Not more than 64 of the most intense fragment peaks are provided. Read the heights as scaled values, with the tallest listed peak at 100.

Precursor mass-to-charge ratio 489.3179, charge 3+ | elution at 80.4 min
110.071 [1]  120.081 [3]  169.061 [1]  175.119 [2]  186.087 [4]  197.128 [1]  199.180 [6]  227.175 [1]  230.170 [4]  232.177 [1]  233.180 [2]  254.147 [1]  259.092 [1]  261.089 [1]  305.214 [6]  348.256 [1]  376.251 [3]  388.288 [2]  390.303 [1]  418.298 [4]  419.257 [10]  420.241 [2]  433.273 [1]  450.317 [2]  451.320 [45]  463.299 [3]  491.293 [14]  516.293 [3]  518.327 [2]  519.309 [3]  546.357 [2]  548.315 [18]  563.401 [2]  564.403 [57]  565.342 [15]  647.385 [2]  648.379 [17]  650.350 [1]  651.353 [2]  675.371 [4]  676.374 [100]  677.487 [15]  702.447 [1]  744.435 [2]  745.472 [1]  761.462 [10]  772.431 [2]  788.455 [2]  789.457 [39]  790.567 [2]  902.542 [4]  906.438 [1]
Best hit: (tmtpro)-WGQIILK(tmtpro) (0.99)
Modified residues: a TMTpro tag on the N-terminus and a TMTpro tag on K7
Chemical formula: C58[13C]14H118N12[15N]4O15
Calculated mass: 1464.9314 Da
Matched intensity: 79%
Backbone bonds with an ion: 6 of 6
Taxon: Rattus norvegicus
Annotated peaks: 186.09 GQ internal, 199.18 II-28 internal, 227.18 II internal, 305.21 cleaved tag, 451.32 y1, 463.30 a1, 491.29 b1, 548.32 b2, 564.40 y2, 648.38 a3, 676.37 b3, 677.49 y3, 761.46 a4, 772.43 b4-17, 789.46 b4, 790.57 y4, 902.54 b5

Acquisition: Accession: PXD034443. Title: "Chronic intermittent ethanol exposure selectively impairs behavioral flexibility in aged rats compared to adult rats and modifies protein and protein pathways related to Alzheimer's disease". Organism of origin: Rattus norvegicus. The sample: material: hippocampus; time: aged (70 weeks old at start); tmt mix: ethanol gavage and water gavage rats; fraction: 22. The protease used was trypsin. Mass spectrometer: Q Exactive HF.